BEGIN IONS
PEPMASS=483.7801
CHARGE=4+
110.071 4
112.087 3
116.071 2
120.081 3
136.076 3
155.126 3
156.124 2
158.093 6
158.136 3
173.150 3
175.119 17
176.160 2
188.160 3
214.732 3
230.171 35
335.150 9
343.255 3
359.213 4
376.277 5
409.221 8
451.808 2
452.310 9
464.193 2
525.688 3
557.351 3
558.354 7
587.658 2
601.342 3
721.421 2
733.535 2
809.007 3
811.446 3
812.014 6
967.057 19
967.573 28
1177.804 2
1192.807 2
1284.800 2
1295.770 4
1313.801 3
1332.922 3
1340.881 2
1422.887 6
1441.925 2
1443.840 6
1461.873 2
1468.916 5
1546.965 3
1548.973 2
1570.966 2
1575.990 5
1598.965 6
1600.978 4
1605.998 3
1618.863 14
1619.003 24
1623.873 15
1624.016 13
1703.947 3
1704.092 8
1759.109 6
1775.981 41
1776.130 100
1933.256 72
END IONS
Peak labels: y1 +R = 175.119, y2 +C[+57.0215] = 335.150, y3 +E = 464.193, b4 = 1192.807, b6 +FE = 1468.916, y1-NH3 = 158.093, imm. R-NH3 = 112.087, imm. F = 120.081, cleaved tag = 230.171
Possible sequences:
* [+229.1629]-FK[+229.1629]TK[+229.1629]FEEC[+57.0215]R (confidence 90%)
Mods: a TMT 6/10/11-plex tag on the N-terminus, a TMT 6/10/11-plex tag on K2, a TMT 6/10/11-plex tag on K4 and carbamidomethylation on C8; Calculated monoisotopic mass: 1931.0907 Da; Precursor error: +0.3 ppm; Explained intensity: 14%; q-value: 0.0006; Source protein: Ran-specific GTPase-activating protein (RANBP1, P43487); Location: 151-159; Precursor neutral mass: 1931.091 Da

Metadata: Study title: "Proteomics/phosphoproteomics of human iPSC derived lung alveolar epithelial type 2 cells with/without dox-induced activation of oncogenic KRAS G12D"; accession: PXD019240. The sample analysed here came from Homo sapiens. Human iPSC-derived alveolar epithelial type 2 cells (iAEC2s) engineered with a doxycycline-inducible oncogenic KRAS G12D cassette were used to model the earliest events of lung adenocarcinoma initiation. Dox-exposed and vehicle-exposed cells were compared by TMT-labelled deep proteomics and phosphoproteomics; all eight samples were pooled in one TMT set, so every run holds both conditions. Sample conditions: strain: iPSC line with NKX2-1 GFP and SFTPC tdTomato reporters; material: iPSC-derived alveolar epithelial type 2 cells; genotype: doxycycline-inducible KRAS G12D in AAVS1; extract: whole proteome; tmt mix: doxycycline vs vehicle. The sample was digested using trypsin. Acquisition was done on Q Exactive HF-X. The peak lists were processed by MaxQuant, which moves fragments of known charge to their 1+ m/z.